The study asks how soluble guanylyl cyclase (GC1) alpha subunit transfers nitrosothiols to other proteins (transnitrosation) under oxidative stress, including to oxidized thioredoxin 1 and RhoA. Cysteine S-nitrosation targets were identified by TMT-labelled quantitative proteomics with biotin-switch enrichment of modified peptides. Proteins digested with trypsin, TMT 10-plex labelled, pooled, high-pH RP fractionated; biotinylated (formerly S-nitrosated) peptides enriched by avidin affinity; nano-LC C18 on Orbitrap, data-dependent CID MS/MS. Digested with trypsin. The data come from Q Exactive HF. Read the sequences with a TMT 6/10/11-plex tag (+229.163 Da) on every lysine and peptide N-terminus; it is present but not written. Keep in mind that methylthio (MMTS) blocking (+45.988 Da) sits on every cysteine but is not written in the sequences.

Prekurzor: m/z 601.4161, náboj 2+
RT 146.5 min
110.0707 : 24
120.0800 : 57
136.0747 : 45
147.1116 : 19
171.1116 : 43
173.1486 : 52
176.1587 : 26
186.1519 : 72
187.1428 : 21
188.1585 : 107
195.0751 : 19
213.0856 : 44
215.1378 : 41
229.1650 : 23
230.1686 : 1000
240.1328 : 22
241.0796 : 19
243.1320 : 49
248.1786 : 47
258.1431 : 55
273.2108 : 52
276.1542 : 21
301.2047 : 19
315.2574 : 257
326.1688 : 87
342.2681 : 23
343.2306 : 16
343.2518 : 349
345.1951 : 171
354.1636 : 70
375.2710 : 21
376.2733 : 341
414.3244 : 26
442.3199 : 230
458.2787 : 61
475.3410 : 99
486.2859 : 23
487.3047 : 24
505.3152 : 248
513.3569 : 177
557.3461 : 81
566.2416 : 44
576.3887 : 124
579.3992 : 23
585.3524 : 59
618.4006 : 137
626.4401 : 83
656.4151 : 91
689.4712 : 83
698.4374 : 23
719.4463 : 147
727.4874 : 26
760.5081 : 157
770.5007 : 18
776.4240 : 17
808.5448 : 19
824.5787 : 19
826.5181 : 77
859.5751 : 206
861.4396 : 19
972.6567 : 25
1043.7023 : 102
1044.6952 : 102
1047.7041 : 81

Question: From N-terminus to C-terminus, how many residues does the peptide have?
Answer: 7 amino acid residues.

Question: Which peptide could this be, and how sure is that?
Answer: IVALTVK
Probability: 99%
Also possible: n/a

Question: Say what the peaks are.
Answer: 230.17 tag ion, 343.25 b1, 376.27 y1, 315.26 a1, 442.32 b2, 859.58 y6, 513.36 b3, 760.51 y5, 576.39 y3, 475.34 y2, 689.47 y4, 626.44 b4, 727.49 b5, 414.32 a2, 808.54 b6-18

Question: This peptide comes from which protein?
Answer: Small ribosomal subunit protein uS15m (Mrps15, Q5XI37, Rattus norvegicus), residues 129 to 135.

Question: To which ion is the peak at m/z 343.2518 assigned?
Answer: m/z 343.2518 is assigned as b1, that is, the first residue (I), charge 1+.

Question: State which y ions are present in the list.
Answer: y1, y2, y3, y4, y5 and y6.

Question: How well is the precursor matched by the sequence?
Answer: m/z calculated: 601.4178. Resulting error: -2.9 ppm.